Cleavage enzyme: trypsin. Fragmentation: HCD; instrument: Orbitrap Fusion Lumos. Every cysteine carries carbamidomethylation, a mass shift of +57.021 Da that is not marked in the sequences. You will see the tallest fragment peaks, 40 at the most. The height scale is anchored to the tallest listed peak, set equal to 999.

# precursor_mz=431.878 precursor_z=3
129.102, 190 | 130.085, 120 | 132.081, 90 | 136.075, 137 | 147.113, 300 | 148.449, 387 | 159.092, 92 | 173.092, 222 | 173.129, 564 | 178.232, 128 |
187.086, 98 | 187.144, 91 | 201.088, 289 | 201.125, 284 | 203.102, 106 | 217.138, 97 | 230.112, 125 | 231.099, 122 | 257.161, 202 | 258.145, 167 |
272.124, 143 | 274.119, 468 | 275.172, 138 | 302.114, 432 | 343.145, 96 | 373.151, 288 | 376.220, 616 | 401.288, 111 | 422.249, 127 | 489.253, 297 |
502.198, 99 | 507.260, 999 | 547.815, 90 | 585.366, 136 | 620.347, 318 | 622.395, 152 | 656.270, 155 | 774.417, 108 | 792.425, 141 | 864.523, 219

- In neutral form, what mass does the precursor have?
  A neutral mass of 1292.612 Da follows from (m/z − 1.00728) × 3.

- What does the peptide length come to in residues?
  11 amino acid residues.

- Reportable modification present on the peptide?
  None to report.

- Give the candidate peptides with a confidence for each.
  DWAEATLMTQK (firm)

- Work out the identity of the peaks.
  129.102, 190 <y1-18> | 130.085, 120 <y1-17> | 132.081, 90 <n/a> | 136.075, 137 <n/a> | 147.113, 300 <y1> | 148.449, 387 <n/a> | 159.092, 92 <immonium W> | 173.092, 222 <int(AT)> | 173.129, 564 <n/a> | 178.232, 128 <n/a> |
187.086, 98 <n/a> | 187.144, 91 <n/a> | 201.088, 289 <int(AE)> | 201.125, 284 <n/a> | 203.102, 106 <n/a> | 217.138, 97 <n/a> | 230.112, 125 <int(TQ)> | 231.099, 122 <n/a> | 257.161, 202 <y2-18> | 258.145, 167 <y2-17> |
272.124, 143 <int(AEA)> | 274.119, 468 <a2> | 275.172, 138 <y2> | 302.114, 432 <b2> | 343.145, 96 <n/a> | 373.151, 288 <b3> | 376.220, 616 <y3> | 401.288, 111 <n/a> | 422.249, 127 <n/a> | 489.253, 297 <y4-18> |
502.198, 99 <b4> | 507.260, 999 <y4> | 547.815, 90 <n/a> | 585.366, 136 <n/a> | 620.347, 318 <y5> | 622.395, 152 <n/a> | 656.270, 155 <b6-18> | 774.417, 108 <y7-18> | 792.425, 141 <y7> | 864.523, 219 <n/a>

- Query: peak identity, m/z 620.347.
  The annotation at m/z 620.347 is y5, which stands for the last 5 residues (LMTQK), charge 1+.

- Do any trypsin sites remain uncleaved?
  No site was missed.

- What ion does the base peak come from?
  The peak at m/z 507.260 comes from y4, that is, the last 4 residues (MTQK), charge 1+.